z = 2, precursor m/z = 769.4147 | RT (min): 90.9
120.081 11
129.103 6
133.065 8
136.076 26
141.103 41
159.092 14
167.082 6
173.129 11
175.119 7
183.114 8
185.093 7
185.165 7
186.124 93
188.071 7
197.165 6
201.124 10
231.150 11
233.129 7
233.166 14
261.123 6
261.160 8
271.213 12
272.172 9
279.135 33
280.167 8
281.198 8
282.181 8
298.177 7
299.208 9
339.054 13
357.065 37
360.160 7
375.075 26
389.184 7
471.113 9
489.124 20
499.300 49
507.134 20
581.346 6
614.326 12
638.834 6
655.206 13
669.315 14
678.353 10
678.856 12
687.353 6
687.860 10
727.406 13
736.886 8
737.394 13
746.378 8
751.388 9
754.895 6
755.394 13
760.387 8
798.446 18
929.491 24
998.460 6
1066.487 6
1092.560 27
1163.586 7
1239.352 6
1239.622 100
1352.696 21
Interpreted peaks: 175.12 -> y1 +R | 272.17 -> y2 +P | 499.30 -> y5 +GVA | 614.33 -> y6 +D | 727.41 -> y7 +I | 798.45 -> y8 +A | 929.49 -> y9 +M | 1092.56 -> y10 +Y | 1239.62 -> y11 +F | 1352.70 -> y12 +I | 299.21 -> b2 +K[+57.0215]I | 281.20 -> b2-H2O | 282.18 -> b2-NH3 | 271.21 -> a2 | 120.08 -> imm F | 136.08 -> imm Y
Likeliest peptide: K[+57.0215]IFYMAIDGVAPR [moderate] or [+57.0215]-KIFYMAIDGVAPR [very weak]
These differ only in where the modification sits.
Protein: 5'-3' exoribonuclease 1 (XRN1, P22147)
Location: 79-91
Species: Saccharomyces cerevisiae
Neutral mass: 1536.815 Da

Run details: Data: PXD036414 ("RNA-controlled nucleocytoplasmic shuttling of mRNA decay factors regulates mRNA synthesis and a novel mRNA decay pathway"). The sample derives from Saccharomyces cerevisiae. Sample conditions: treatment: anti-FLAG pull-down (bait Xrn1-FLAG); extract: SDS-PAGE in-gel tryptic digest. The proteins had been digested by trypsin. Spectra were acquired by HCD fragmentation; the instrument was Q Exactive.